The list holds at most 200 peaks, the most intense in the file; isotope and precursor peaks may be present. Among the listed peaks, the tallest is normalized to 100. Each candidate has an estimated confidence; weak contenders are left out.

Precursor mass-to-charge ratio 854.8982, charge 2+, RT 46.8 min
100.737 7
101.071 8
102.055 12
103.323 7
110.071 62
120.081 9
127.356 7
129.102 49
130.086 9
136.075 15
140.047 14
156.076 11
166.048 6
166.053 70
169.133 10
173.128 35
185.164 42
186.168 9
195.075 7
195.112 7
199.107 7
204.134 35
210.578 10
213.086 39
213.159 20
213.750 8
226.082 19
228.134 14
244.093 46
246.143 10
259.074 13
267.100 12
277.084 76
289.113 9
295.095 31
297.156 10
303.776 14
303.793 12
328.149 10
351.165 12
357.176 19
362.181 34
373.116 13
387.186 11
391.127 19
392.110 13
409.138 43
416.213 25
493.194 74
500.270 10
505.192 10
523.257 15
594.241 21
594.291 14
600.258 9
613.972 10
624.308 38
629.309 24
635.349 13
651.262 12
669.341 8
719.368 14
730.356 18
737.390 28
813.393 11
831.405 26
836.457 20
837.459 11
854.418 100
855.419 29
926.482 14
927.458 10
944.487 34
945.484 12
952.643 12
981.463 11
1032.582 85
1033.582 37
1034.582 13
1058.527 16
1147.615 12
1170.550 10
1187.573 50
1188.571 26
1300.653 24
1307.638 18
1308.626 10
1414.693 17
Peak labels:
y1 166.053
y2 295.095
y3 409.138
y5 651.262
b3 387.186
b4 500.270
b5 629.309
b6 730.356
b7 831.405
b7^2+ 416.213
b8 944.487
b9 1058.527
b10 1187.573
b10^2+ 594.291
b11 1300.653
b12 1414.693
y2-H2O 277.084
y3-H2O 391.127
y3-NH3 392.110
y4-NH3 505.192
b7-H2O 813.393
b8-H2O 926.482
b8-NH3 927.458
b10-NH3 1170.550
int LNE 357.176
immonium E 102.055
b8 isotope 945.484
b10 isotope 1188.571
Putative peptide: KEELETTLNELNEM[Oxidation] (very strong)
Elemental formula: C70H117N17O30S
Calculated mass: 1707.7873 Da
Precursor error: -3.2 ppm
Bond coverage: 11 of 13
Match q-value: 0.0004
Source protein: Tropomyosin-like (LOC116303629, A0A6P8IPS3)
Residues: 229-242
Residues the ladder does not order: K1-E3

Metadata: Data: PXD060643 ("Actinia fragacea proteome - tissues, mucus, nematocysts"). The material is from Actinia fragacea. Sample details: extract: SDT buffer protein extract, trypsin digest. The proteins underwent trypsin digestion. Instrument: Q Exactive HF, HCD.